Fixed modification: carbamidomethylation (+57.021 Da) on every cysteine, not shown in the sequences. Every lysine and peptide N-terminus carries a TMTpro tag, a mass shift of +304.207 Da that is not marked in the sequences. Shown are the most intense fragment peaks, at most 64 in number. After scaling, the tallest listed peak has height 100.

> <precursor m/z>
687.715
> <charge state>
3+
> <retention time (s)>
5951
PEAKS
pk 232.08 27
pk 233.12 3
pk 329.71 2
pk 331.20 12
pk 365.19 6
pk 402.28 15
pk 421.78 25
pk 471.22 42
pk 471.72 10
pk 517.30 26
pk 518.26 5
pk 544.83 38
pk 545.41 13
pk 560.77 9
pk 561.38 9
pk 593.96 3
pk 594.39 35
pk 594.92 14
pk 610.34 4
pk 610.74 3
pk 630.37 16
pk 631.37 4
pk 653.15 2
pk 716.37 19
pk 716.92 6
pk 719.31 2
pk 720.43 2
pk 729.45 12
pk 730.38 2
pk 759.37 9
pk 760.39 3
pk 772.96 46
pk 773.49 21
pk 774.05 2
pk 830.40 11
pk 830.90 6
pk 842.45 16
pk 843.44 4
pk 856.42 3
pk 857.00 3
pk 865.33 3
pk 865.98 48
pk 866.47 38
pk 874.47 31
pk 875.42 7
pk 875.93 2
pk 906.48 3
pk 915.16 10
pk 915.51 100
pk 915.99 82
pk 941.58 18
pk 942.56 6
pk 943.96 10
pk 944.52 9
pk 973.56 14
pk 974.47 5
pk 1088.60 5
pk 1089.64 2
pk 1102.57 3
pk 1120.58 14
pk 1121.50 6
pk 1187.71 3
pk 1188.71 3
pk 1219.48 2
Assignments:
- 232.08: y2
- 331.20: y3
- 402.28: y4
- 517.30: y5
- 630.37: y6
- 759.37: y7
- 874.47: y8
- 973.56: y9
- 1120.58: y10
- 560.77: y10++
- 610.34: y11++
- 561.38: b3
- 729.45: b5
- 842.45: b6
- 421.78: b6++
- 941.58: b7
- 1088.60: b8
- 544.83: b8++
- 1187.71: b9
- 594.39: b9++
- 716.37: b11++
- 772.96: b12++
- 830.40: b13++
- 865.98: b14++
- 915.51: b15++
- 943.96: b16++
- 856.42: y8-H2O
- 1102.57: y10-H2O
- 857.00: b14-H2O++
- 906.48: b15-H2O++
- 518.26: y5 isotope
- 631.37: y6 isotope
- 730.38: b5 isotope
- 760.39: y7 isotope
- 875.42: y8 isotope
- 942.56: b7 isotope
- 974.47: y9 isotope
- 1089.64: b8 isotope
- 1121.50: y10 isotope
- 1188.71: b9 isotope
Shortlist:
1) ANAPAIVFVDEIDAVGR - 0.99
Calculated mass: 2060.1227 Da | Share of listed intensity explained: 69% | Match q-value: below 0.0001 | Neutral mass: 2060.123 Da | Order not shown by the fragments: A1-A3, P4-A5

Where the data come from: The sample is from Streptomyces formicae. The sample: material: whole-cell biomass; medium: SFM agar; time: 5 days growth. Digestion enzyme: trypsin. Fragmentation by CID; spectra measured on Orbitrap Eclipse. The fragment scans are low resolution (about ±0.5 m/z).